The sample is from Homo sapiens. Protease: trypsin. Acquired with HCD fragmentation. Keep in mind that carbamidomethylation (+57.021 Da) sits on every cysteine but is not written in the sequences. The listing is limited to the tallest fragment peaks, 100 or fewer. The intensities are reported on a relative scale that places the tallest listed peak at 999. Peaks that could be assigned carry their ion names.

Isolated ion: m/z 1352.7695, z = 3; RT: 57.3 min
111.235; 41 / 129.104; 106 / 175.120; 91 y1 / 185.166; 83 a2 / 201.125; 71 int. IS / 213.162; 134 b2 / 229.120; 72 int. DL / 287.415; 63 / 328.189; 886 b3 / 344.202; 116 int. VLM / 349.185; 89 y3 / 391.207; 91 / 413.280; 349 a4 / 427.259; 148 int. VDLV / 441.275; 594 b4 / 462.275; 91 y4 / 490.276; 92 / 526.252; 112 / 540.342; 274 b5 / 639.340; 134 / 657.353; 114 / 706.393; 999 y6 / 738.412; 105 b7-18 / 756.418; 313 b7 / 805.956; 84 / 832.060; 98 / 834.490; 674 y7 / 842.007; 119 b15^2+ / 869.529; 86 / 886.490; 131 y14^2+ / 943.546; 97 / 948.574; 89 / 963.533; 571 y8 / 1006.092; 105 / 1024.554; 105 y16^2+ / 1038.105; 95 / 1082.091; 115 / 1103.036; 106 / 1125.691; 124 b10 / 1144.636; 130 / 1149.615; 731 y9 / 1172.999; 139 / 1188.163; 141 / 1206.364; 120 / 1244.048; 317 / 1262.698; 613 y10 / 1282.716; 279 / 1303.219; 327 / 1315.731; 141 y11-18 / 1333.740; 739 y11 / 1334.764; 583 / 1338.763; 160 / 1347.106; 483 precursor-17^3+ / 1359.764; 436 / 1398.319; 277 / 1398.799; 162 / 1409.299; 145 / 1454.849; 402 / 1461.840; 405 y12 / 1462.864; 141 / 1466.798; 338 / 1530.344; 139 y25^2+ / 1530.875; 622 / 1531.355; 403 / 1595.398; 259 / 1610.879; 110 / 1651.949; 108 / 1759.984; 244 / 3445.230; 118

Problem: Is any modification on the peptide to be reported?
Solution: None to report.

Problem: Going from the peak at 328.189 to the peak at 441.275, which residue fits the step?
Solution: That is a gap of 113.086, so it matches leucine or isoleucine (L/I) (residue mass 113.084).

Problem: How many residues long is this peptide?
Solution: The peptide has 34 residues.

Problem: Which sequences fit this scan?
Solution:
* IVDLVSELKKDVLMVLVNYIYFKALWEKPFISSR (prob. 99%)